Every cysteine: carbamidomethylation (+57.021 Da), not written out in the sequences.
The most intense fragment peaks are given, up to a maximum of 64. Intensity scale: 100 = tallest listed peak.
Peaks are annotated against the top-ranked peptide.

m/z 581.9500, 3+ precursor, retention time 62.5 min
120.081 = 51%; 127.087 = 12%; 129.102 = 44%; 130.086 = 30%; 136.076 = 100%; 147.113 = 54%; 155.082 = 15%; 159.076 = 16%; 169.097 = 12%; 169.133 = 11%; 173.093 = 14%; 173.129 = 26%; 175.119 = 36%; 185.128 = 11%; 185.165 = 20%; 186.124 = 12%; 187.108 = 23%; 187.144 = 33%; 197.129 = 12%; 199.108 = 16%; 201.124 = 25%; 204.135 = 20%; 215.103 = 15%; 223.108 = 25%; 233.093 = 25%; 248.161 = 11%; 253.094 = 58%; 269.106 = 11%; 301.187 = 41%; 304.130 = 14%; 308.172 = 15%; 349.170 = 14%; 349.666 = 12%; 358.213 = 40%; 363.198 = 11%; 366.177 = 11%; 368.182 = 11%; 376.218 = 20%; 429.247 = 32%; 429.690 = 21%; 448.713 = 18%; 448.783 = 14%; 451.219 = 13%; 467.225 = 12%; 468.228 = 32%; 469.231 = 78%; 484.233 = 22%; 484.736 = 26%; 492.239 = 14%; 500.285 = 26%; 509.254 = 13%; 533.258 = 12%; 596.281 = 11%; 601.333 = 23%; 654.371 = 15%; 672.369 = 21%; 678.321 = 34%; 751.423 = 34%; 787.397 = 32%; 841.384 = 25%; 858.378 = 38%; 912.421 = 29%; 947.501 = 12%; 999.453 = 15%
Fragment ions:
147.113 → y1
120.081 → imm. F
129.102 → y1-H2O
301.187 → y3
358.213 → y4
858.378 → b8
787.397 → y9
429.247 → y5
130.086 → y1-NH3
500.285 → y6
601.333 → y7
187.108 → y2-NH3
429.690 → b8++
672.369 → y8
204.135 → y2
308.172 → b3
186.124 → y2-H2O
596.281 → b6
Candidate sequences:
1. LGHSNSFDVDATAAGPGK (0.99)
Chemical formula: C74H114N22O27
Matched intensity: 35%
Cleavages seen: 12 of 17
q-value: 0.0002
Protein: Calponin-homology (CH) domain-containing protein (fln-2, D0VWL6)
Organism: Caenorhabditis elegans
Observed mass: 1742.828 Da
Residues the ladder does not order: L1-H3, S4-S6, F7-D8

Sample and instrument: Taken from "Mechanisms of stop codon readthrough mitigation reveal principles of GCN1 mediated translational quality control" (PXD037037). Species listed for the study: Caenorhabditis elegans and Homo sapiens. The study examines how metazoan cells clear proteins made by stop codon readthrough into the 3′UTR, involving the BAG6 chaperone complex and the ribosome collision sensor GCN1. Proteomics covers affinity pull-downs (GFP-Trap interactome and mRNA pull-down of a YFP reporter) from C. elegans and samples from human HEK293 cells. Proteins were subjected to digestion with trypsin. The fragmentation method was HCD, and the measurements were made on Q Exactive HF.